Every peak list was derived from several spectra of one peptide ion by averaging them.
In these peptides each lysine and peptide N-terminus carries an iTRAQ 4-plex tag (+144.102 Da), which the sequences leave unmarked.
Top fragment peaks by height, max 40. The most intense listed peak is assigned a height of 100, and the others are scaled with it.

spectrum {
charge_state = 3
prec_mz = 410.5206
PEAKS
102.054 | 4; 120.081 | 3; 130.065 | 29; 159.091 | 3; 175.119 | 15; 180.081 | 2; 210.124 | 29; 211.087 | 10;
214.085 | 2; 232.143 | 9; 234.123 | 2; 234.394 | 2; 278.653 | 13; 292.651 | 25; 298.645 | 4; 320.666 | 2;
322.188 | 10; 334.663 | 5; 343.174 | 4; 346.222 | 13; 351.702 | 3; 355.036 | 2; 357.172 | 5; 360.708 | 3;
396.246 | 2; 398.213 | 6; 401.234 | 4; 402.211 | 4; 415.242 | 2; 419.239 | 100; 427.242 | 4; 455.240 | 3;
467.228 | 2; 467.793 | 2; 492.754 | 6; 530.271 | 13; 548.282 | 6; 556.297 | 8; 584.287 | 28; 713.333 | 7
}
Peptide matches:
#1 S(+79.97)PSWEPFR, 0.75
#2 SPS(+79.97)WEPFR, 0.25
Peaks accounted for, assuming the first: 102.054: E immonium; 120.081: F immonium; 159.091: W immonium; 175.119: y1; 210.124: y3^2; 322.188: y2; 398.213: b3-H3PO4; 401.234: y3-H2O; 402.211: y3-NH3; 419.239: y3; 530.271: y4-H2O; 548.282: y4; 713.333: b5-H3PO4

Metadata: Sampled organism(s): Mus musculus. These are HCD spectra.